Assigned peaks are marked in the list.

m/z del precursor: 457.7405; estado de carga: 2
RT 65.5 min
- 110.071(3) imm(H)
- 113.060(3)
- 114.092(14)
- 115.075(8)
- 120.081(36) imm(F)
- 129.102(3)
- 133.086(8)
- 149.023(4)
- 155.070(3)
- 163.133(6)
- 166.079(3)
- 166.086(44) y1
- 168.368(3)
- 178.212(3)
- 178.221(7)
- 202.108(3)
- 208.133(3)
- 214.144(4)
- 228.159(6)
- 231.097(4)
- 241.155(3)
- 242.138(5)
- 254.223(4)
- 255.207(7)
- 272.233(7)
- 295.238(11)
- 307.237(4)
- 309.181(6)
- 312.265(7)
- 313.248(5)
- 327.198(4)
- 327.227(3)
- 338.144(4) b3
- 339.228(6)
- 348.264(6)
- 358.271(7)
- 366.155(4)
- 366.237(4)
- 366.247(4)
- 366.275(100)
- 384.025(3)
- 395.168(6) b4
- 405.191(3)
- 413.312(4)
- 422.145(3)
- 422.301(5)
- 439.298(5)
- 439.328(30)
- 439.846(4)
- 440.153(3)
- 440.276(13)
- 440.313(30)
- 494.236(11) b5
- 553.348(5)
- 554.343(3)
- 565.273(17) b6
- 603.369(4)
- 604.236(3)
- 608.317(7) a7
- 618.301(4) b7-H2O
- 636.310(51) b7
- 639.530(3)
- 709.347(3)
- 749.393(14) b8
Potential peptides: {"AEHGVAALF": "99%"}
Molecular formula: C42H63N11O12 | Calculated mass: 913.4658 Da | Precursor error: +0.7 ppm | Matched intensity: 33% | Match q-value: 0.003 | Species: Homo sapiens | Observed mass: 913.466 Da

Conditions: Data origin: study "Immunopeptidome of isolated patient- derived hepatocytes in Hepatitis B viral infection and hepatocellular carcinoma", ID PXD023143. Derived from Homo sapiens. Sample conditions: extract: HLA-I bound peptides (immunoprecipitation). Keep in mind that nobody digested this sample with a protease before measuring it. Precursors were fragmented using HCD; instrument: Orbitrap Fusion Lumos.